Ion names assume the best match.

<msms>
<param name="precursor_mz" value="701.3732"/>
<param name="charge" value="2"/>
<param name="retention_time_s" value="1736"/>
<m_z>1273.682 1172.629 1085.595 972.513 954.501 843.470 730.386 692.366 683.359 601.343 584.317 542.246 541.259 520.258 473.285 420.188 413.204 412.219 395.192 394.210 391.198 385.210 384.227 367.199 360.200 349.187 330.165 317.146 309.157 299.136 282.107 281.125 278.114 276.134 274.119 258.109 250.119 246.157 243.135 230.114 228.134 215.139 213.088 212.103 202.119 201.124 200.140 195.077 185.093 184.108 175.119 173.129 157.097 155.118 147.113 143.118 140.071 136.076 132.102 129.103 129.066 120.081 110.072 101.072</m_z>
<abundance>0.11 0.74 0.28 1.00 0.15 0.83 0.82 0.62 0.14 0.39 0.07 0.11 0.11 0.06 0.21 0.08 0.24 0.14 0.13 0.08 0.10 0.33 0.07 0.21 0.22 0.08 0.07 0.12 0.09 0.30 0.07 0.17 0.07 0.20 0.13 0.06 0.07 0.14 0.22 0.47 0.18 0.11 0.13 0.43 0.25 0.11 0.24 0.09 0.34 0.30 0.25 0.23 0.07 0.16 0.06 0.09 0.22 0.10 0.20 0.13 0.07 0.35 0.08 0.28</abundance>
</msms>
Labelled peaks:
y1 175.119
y2 246.157
y3 360.200
y4 473.285
y5 601.343
y6 730.386
y7 843.470
y8 972.513
y9 1085.595
y10 1172.629
y11 1273.682
b1 129.066
b2 230.114
b3 317.146
y5-NH3 584.317
y8-H2O 954.501
b2-H2O 212.103
b3-H2O 299.136
b4-H2O 412.219
b5-H2O 541.259
a1 101.072
a2 202.119
parent-H2O++ 692.366
int(SI-CO) 173.129
int(LN-CO) 200.140
int(SI) 201.124
int(IE-CO) 215.139
int(LN) 228.134
int(IE) 243.135
int(EQ) 258.109
int(SIE) 330.165
Top candidate: [Carbamidomethyl]-ATSIEIEQLNAR, moderate, 75%

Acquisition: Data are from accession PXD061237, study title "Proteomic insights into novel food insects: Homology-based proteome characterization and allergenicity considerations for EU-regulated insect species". Sample details: material: dried whole insect powder. Enzymatic digestion was performed using trypsin. The mass spectrometer was Q Exactive HF.